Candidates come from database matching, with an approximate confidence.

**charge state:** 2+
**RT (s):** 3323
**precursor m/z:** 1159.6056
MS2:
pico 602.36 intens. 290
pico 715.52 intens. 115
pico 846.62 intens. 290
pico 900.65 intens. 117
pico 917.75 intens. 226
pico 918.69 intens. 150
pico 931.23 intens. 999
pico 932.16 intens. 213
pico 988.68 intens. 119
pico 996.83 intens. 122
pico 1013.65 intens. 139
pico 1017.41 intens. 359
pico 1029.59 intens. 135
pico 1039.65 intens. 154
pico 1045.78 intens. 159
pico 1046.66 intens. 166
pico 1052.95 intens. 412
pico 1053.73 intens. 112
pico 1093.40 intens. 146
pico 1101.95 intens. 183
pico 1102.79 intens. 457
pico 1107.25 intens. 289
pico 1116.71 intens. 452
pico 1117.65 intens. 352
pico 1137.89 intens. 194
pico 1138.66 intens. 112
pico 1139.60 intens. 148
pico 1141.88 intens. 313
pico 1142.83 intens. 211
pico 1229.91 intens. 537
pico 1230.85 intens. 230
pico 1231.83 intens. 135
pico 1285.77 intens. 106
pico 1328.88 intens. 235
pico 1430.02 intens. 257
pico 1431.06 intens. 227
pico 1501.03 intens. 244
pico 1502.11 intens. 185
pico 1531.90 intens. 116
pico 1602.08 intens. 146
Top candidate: DVAGDGTTTATVLAQAMIREGLK [99%]
Mods: none | Monoisotopic mass: 2317.1948 Da | Share of listed intensity explained: 62% | Backbone bonds with an ion: 14 of 22 | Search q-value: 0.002 | From protein: Chaperonin GroEL (groEL, P28598)
Explained peaks: 931.23 is y18++ | 1229.91 is y11 | 1116.71 is y10 | 1052.95 is y21++ | 1017.41 is y20++ | 1117.65 is y10 M+1 | 846.62 is y7 | 1430.02 is y13 | 1501.03 is y14 | 1328.88 is y12 | 1230.85 is y11 M+1 | 1431.06 is y13 M+1 | 917.75 is y8 | 1502.11 is y14 M+1 | 1045.78 is y9 | 918.69 is y8 M+1 | 1093.40 is y22-H2O++ | 1602.08 is y15 | 988.68 is y19++ | 900.65 is y8-NH3 | 715.52 is y6

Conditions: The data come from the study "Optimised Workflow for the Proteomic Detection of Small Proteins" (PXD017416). The sample comes from Bacillus subtilis subsp. subtilis str. 168. Sample details: strain: 168 trp+; material: cells (intracellular proteins); extract: Lys-C digest; method: LTQ Orbitrap Elite, CID. Ion dissociation was performed by CID. The fragment scans are low resolution (about ±0.5 m/z).